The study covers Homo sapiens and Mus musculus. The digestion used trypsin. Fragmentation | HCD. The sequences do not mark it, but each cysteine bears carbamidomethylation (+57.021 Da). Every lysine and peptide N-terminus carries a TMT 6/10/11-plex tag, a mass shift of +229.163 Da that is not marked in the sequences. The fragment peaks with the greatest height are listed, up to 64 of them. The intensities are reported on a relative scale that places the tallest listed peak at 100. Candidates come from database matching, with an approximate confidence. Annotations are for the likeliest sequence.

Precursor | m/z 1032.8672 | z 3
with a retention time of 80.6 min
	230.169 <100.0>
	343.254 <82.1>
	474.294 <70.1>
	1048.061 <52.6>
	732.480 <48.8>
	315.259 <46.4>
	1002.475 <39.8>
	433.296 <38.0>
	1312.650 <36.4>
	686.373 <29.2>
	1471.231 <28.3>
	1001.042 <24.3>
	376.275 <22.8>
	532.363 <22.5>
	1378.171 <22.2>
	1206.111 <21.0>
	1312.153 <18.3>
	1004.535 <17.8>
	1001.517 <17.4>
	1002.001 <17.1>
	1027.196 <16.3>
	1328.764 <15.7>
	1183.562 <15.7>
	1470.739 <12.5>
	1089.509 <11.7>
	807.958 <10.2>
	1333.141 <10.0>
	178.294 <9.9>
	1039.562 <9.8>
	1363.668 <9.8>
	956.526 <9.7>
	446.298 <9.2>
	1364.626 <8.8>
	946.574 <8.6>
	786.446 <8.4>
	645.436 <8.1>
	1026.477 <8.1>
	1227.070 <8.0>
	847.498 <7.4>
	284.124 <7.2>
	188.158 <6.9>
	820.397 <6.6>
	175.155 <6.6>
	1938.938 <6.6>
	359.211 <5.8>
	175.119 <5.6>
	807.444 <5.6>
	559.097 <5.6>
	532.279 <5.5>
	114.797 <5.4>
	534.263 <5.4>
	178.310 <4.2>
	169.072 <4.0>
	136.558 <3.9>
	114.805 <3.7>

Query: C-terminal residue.
Lysine, K.

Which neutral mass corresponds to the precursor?
The m/z less the proton mass (1.00728), all multiplied by 3, is 3095.580 Da.

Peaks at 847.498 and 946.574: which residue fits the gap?
It works out to 99.076, which fits valine (V) (residue mass 99.068).

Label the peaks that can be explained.
| m/z | ion |
|---|---|
| 376.275 | y1 +K |
| 433.296 | y2 +G |
| 532.363 | y3 +V |
| 732.480 | y5 +SL |
| 847.498 | y6 +D |
| 946.574 | y7 +V |
| 1328.764 | y11 |
| 1048.061 | y18^2 |
| 1206.111 | y21^2 +SND |
| 1312.153 | y23^2 +PD |
| 343.254 | b1 +I |
| 474.294 | b2 +M |
| 686.373 | b4 +PD |
| 1002.475 | b7 +SND |
| 1089.509 | b8 +S |
| 820.397 | b13^2 |
| 1026.477 | b17^2 |
| 315.259 | a1 |
| 446.298 | a2 |
| 1027.196 | p-NH3^3 |
| 284.124 | int. EPG |
| 230.169 | intact tag |
| 1312.650 | y23^2+i |

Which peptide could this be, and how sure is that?
IMPDSNDSPPAEREPGEVVDSLVGK, probability 0.99

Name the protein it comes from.
Spindlin-1 (SPIN1, Q9Y657, Homo sapiens), residues 192 to 216 (shared; other genes: 1).

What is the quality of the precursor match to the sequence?
Using the theoretical m/z of 1032.8690, one obtains an error of -1.7 ppm.

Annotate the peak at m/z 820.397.
m/z 820.397 corresponds to b13^2, i.e. the first 13 residues (IMPDSNDSPPAER), charge 2+.